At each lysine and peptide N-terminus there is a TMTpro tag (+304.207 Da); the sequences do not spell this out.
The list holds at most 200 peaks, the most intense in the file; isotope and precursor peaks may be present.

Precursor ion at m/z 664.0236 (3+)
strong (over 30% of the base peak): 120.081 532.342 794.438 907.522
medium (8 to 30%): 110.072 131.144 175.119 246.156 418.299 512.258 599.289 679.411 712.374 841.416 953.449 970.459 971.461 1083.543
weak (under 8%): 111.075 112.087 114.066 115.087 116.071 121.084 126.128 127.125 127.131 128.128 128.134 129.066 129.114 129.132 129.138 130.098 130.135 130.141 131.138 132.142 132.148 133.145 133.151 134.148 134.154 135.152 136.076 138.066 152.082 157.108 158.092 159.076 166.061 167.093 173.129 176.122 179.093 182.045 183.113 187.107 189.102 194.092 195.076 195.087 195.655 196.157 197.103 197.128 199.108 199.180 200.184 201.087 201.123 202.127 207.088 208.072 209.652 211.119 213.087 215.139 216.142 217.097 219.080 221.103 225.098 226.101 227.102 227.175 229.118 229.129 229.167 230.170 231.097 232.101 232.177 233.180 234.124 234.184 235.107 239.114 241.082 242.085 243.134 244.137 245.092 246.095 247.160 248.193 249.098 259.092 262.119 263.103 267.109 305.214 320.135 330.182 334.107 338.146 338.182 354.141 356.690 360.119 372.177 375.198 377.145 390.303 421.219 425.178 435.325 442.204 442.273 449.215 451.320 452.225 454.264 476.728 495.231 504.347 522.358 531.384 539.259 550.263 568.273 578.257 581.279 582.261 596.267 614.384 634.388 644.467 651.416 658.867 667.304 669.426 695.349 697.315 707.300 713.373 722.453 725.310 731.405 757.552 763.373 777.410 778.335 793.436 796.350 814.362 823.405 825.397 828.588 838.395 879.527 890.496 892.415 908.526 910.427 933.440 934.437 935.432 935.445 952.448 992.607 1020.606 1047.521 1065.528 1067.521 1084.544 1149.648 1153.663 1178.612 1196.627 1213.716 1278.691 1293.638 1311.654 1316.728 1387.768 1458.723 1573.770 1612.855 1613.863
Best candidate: LNFDLIQ[Deamidated]ELSHEAR [99%]
Modifications: deamidation on Q7
Molecular formula: C82[13C]7H141N21[15N]2O28
Precursor error: -0.1 ppm
Explained intensity: 87%
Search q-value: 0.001
Source protein: Myosin-binding protein C, cardiac-type (MYBPC3, Q14896)
Residues: 821-834
Neutral mass: 1989.049 Da
Residues whose order the peaks leave open: none
Annotation: [(175.119, "y1"), (246.156, "y2"), (375.198, "y3"), (512.258, "y4"), (599.289, "y5"), (712.374, "y6"), (356.690, "y6(2+)"), (841.416, "y7"), (970.459, "y8"), (1083.543, "y9"), (1196.627, "y10"), (1311.654, "y11"), (1458.723, "y12"), (418.299, "b1"), (532.342, "b2"), (679.411, "b3"), (794.438, "b4"), (907.522, "b5"), (1020.606, "b6"), (1149.648, "b7"), (1278.691, "b8"), (157.108, "y1-H2O"), (158.092, "y1-NH3"), (229.129, "y2-NH3"), (495.231, "y4-NH3"), (581.279, "y5-H2O"), (582.261, "y5-NH3"), (695.349, "y6-NH3"), (823.405, "y7-H2O"), (952.448, "y8-H2O"), (476.728, "y8-H2O(2+)"), (1065.528, "y9-H2O"), (1178.612, "y10-H2O"), (1293.638, "y11-H2O"), (777.410, "b4-NH3"), (890.496, "b5-NH3"), (390.303, "a1"), (504.347, "a2"), (651.416, "a3"), (879.527, "a5"), (992.607, "a6"), (173.129, "internal LS-CO"), (183.113, "internal LS-H2O"), (197.103, "internal SH-CO"), (199.180, "internal LI-CO"), (201.087, "internal EA"), (201.123, "internal LS"), (207.088, "internal SH-H2O"), (215.139, "internal IQ[Deamidated]-CO"), (225.098, "internal SH"), (227.175, "internal LI"), (229.118, "internal DL"), (231.097, "internal Q[Deamidated]E-CO"), (234.124, "internal NF-CO"), (235.107, "internal FD-CO"), (239.114, "internal HE-CO"), (241.082, "internal Q[Deamidated]E-H2O"), (243.134, "internal IQ[Deamidated]"), (249.098, "internal HE-H2O"), (259.092, "internal Q[Deamidated]E"), (262.119, "internal NF"), (263.103, "internal FD"), (267.109, "internal HE"), (320.135, "internal HEA-H2O"), (338.146, "internal HEA"), (338.182, "internal LSH"), (354.141, "internal SHE"), (372.177, "internal IQ[Deamidated]E"), (377.145, "internal NFD"), (425.178, "internal SHEA"), (110.072, "H immonium"), (112.087, "R-NH3 immonium"), (120.081, "F immonium"), (129.114, "R immonium"), (305.214, "whole tag"), (126.128, "reporter ion"), (127.125, "reporter ion"), (127.131, "reporter ion"), (128.128, "reporter ion"), (128.134, "reporter ion"), (129.132, "reporter ion"), (129.138, "reporter ion"), (130.135, "reporter ion"), (130.141, "reporter ion"), (131.138, "reporter ion"), (131.144, "reporter ion"), (132.142, "reporter ion"), (132.148, "reporter ion"), (133.145, "reporter ion"), (133.151, "reporter ion"), (134.148, "reporter ion"), (134.154, "reporter ion"), (135.152, "reporter ion"), (111.075, "H immonium iso1"), (121.084, "F immonium iso1"), (176.122, "y1 iso1"), (200.184, "internal LI-CO iso1"), (202.127, "internal LS iso1"), (216.142, "internal IQ[Deamidated]-CO iso1"), (226.101, "internal SH iso1"), (232.101, "internal Q[Deamidated]E-CO iso1"), (242.085, "internal Q[Deamidated]E-H2O iso1"), (244.137, "internal IQ[Deamidated] iso1"), (247.160, "y2 iso1"), (713.373, "y6 iso1"), (908.526, "b5 iso1"), (971.461, "y8 iso1"), (1084.544, "y9 iso1")]

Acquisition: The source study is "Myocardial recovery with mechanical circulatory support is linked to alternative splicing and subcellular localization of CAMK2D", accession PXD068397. Biological source: Homo sapiens. The digesting enzyme was trypsin. Data acquired on Q Exactive HF-X. Where isotope peaks gave a fragment's charge, it was converted to its singly charged m/z.